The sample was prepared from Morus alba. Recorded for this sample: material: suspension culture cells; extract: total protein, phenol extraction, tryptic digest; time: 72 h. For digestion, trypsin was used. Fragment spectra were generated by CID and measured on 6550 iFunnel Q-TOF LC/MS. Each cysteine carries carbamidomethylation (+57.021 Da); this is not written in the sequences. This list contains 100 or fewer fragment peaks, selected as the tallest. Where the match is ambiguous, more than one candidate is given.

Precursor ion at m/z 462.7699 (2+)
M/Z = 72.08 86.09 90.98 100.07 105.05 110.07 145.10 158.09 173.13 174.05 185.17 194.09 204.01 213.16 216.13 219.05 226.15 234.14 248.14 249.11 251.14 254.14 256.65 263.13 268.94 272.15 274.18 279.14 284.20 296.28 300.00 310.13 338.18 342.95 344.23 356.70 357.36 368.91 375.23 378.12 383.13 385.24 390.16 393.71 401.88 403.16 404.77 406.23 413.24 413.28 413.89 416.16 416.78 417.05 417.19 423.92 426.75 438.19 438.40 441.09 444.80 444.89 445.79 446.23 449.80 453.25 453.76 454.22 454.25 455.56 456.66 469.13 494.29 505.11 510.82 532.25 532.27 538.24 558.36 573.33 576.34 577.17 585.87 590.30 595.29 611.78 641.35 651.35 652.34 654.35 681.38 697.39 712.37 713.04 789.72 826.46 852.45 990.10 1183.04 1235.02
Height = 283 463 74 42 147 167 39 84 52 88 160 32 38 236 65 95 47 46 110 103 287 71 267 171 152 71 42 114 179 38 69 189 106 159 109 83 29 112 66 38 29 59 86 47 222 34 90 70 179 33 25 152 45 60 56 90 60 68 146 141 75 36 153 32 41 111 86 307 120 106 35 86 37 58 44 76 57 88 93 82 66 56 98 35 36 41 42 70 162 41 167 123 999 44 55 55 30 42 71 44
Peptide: VIAEHTVR
Posterior probability: 95%
PTMs: none | Formula: C40H69N13O12 | Calculated mass: 923.5189 Da | Error: +6.9 ppm | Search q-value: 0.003 | Measured neutral mass: 923.525 Da | Specificity: one end was not made by the enzyme
Peaks accounted for: y6 (712.37), imm L/I (86.09), imm V (72.08), y4²⁺ (256.65), b3 (284.20), b4 (413.24), imm H (110.07), a2 (185.17), precursor-NH3²⁺ (454.25), y4-NH3²⁺ (248.14), precursor-H2O²⁺ (453.76), y1-NH3 (158.09), y6²⁺ (356.70), b6 (651.35), y3 (375.23), a4 (385.24), y5 (641.35), y2 (274.18), y4-H2O (494.29)